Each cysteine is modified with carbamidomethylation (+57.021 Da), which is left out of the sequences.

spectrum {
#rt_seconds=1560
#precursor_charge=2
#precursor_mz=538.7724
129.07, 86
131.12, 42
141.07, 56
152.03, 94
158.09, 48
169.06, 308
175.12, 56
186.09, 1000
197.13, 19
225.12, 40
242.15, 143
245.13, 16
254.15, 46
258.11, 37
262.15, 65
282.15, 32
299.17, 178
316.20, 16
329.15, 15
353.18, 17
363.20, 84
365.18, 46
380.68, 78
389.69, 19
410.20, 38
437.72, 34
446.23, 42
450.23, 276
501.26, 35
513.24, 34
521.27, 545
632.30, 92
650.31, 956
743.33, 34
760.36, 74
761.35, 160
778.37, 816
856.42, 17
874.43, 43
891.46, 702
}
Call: GQLQEASTSR (prob. 0.99)
Mods: none | Formula: C42H73N15O18 | Calculated mass: 1075.5258 Da | Intensity explained: 91% | Backbone bonds with an ion: 8 of 9 | Source protein: Transmembrane protein 25 (TMEM25, Q86YD3) | Location: 69-78 | Species: Homo sapiens | Order taken from the database: G1-Q2
Assigned peaks:
158.09 a2
169.06 b2-NH3
175.12 y1
186.09 b2
242.15 internal-QL
245.13 y2-NH3
258.11 internal-QE
262.15 y2
282.15 b3-NH3
299.17 b3
329.15 internal-QEA
363.20 y3
380.68 y7-H2O++
389.69 y7++
410.20 b4-NH3
437.72 y8-NH3++
446.23 y8++
450.23 y4
501.26 y9-H2O++
521.27 y5
632.30 y6-H2O
650.31 y6
760.36 y7-H2O
761.35 y7-NH3
778.37 y7
874.43 y8-NH3
891.46 y8

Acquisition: The sample was prepared from Homo sapiens. The fragments were produced by HCD.